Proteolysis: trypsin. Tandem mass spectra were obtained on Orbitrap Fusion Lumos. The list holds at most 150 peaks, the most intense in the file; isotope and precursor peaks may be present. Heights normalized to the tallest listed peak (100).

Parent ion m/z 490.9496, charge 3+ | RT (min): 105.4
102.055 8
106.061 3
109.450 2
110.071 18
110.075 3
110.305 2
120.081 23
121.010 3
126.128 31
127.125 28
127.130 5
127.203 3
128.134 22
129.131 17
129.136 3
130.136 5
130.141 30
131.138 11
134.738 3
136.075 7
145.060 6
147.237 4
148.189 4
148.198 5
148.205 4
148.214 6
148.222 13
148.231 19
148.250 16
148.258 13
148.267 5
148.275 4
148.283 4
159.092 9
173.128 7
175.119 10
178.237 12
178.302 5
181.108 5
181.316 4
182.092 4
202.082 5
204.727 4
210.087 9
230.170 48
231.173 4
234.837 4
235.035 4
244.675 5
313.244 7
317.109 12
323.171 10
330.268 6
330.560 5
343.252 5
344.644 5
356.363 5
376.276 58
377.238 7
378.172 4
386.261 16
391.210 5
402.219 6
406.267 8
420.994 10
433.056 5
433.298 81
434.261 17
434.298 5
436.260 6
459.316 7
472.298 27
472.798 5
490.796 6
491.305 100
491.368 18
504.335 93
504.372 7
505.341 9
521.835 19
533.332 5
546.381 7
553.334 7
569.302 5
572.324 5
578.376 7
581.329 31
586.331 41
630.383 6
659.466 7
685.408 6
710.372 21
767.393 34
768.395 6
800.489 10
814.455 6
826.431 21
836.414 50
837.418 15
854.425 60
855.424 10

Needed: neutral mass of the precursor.
The m/z less the proton mass (1.00728), all multiplied by 3, is 1469.827 Da.

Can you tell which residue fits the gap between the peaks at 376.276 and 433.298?
Subtraction gives 57.022, which matches the residue mass of glycine (G) (57.021).

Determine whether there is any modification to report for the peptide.
Yes, the peptide has a TMT 6/10/11-plex tag on the N-terminus and a TMT 6/10/11-plex tag on K10.

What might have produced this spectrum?
[TMT6plex]-GFFEGSIAGK[TMT6plex]
Match probability: 0.99
Could also be: none in contention

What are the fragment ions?
y1 376.276, y2 433.298, y3 504.335, b2 434.261, b3 581.329, b4 710.372, b5 767.393, b6 854.425, b6-H2O 836.414, a2 406.267, a3 553.334, a6 826.431, internal GS 145.060, E immonium 102.055, F immonium 120.081, tag ion 230.170, reporter 126.128, reporter 127.125, reporter 127.130, reporter 128.134, reporter 129.131, reporter 129.136, reporter 130.136, reporter 130.141, reporter 131.138, tag ion isotope 231.173, y2 isotope 434.298, y3 isotope 505.341, b5 isotope 768.395, b6-H2O isotope 837.418, b6 isotope 855.424